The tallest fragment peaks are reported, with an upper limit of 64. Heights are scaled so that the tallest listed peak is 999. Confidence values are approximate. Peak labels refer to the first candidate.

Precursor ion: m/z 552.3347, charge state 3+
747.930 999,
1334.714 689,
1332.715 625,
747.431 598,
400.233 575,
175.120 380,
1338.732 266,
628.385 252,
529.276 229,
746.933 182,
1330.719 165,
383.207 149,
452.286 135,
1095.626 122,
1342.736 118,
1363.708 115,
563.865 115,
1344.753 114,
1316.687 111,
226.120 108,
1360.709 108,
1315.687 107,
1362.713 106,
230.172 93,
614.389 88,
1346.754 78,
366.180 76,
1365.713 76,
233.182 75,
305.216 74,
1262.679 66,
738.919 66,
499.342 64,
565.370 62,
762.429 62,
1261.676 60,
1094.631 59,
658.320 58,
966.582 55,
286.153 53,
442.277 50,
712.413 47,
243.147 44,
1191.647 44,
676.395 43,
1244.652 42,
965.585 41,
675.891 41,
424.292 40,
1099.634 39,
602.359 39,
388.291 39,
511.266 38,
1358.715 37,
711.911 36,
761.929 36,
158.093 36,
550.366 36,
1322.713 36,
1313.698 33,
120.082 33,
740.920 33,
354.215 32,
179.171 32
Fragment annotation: 175.120 -> y1, 400.233 -> y3, 529.276 -> y4, 658.320 -> y5, 602.359 -> y7^2+, 452.286 -> b1, 565.370 -> b2, 499.342 -> b3^2+, 563.865 -> b4^2+, 628.385 -> b5^2+, 158.093 -> y1-NH3, 286.153 -> y2-NH3, 383.207 -> y3-NH3, 511.266 -> y4-H2O, 424.292 -> a1, 120.082 -> Imm-F, 305.216 -> tag ion
Best match: [TMTpro]-FLK[TMTpro]EEPQR
How sure: confident, 99%
Molecular formula: C63[13C]14H125N15[15N]4O20; Monoisotopic mass: 1653.9699 Da; Error: +7.4 ppm; Backbone bonds with an ion: 6 of 7; Source protein: SRC kinase signaling inhibitor 1 (Srcin1, Q9QWI6); Location: 867-874; Species: Mus musculus; Observed mass: 1653.982 Da

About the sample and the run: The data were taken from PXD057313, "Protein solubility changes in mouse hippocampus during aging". The sample comes from Mus musculus. Hippocampal tissue fractions run on short gels, in-gel trypsin digestion, TMT18-plex labelling, pooled, basic pH RP fractionation, nano C18 90 min gradient LC-MS/MS on Orbitrap Exploris 480, data-dependent HCD. Sample details: run type: fraction series; material: hippocampus; fraction: 12. The digestion used trypsin. MS2 spectra: HCD, acquired on Orbitrap Exploris 480.